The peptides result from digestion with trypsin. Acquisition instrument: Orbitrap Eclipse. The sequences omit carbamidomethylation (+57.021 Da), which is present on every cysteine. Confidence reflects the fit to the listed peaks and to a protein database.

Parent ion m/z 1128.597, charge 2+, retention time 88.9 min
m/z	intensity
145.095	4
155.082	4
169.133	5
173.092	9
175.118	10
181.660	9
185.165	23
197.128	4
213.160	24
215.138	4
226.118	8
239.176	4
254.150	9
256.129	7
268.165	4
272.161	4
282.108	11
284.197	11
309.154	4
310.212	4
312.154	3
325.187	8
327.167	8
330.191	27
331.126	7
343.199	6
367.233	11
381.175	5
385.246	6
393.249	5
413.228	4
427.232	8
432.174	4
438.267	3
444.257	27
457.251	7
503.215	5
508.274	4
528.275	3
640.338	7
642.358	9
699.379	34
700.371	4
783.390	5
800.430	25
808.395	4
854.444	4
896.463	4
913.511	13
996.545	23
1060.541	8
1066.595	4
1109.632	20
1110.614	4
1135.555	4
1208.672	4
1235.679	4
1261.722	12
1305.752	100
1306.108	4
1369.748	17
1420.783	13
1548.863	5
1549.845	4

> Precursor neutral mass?
Evaluating 2 × (m/z − 1.00728) gives 2255.179 Da.

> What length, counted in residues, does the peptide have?
Peptide length = 23 residues.

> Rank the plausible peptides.
IVATATSGADPVIM[+15.9949]LTGPTPATR [99%]

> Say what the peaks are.
175.12 y1+; 185.17 a2+; 213.16 b2+; 254.15 int(VAT-H2O); 256.13 int(TGP); 272.16 int(VAT); 284.20 b3+; 310.21 int(PVI); 312.15 int(DPV); 331.13 int(SGAD); 343.20 int(VATA); 367.23 b4-H2O+; 385.25 b4+; 427.23 y4-NH3+; 438.27 b5-H2O+; 444.26 y4+; 457.25 int(PVIM[+15.9949]); 528.28 y5-NH3+; 642.36 y6+; 699.38 y7+; 783.39 y8-NH3+; 800.43 y8+; 913.51 y9+; 996.55 y10-CH4SO+; 1060.54 y10+; 1109.63 y11-CH4SO+; 1305.75 y13-CH4SO+; 1369.75 y13+; 1420.78 y14-CH4SO+

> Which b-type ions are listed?
b2, b3 and b4.

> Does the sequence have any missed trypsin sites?
No missed sites.

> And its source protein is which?
Putative acyltransferase Rv0859 (fadA, O53871), residues 286 to 308.

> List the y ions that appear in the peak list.
y1, y4, y6, y7, y8, y9, y10 and y13.